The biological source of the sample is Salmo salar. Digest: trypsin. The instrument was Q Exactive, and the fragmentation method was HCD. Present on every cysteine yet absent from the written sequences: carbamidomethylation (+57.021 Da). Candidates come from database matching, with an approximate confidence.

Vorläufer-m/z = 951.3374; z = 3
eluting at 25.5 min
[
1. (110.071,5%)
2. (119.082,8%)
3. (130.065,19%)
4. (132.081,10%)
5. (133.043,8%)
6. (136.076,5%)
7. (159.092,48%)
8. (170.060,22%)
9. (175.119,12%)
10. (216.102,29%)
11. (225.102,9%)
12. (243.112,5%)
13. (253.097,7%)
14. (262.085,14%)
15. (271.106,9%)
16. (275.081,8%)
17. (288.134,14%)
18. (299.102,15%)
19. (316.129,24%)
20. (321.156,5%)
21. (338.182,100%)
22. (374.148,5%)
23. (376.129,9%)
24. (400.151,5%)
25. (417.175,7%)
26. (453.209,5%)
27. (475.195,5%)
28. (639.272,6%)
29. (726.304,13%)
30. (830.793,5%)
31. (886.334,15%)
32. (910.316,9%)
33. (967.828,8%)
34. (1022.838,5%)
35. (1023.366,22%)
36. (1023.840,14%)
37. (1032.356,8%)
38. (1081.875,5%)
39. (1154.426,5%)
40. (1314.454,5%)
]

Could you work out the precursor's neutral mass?
Subtract 1.00728 from the m/z and multiply the result by 3: 2850.990 Da.

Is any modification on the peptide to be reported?
No reportable modification.

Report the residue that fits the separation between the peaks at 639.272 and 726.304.
The observed gap, 87.032, agrees with the residue mass of serine (S), 87.032.

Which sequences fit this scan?
WETCNVQDCSEECMHCSGEDYR
Confidence: near certain, 99%
Other candidates: none close

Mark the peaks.
175.119 is y1+; 338.182 is y2+; 453.209 is y3+; 639.272 is y5+; 726.304 is y6+; 886.334 is y7+; 1154.426 is y9+; 1314.454 is y10+; 910.316 is y14++; 967.828 is y15++; 316.129 is b2+; 417.175 is b3+; 321.156 is y2-NH3+; 1022.838 is y16-H2O++; 288.134 is a2+; 262.085 is int. TC; 275.081 is int. CN; 374.148 is int. CNV; 376.129 is int. TCN; 475.195 is int. TCNV; 110.071 is imm(H); 133.043 is imm(C(cam)); 136.076 is imm(Y); 159.092 is imm(W)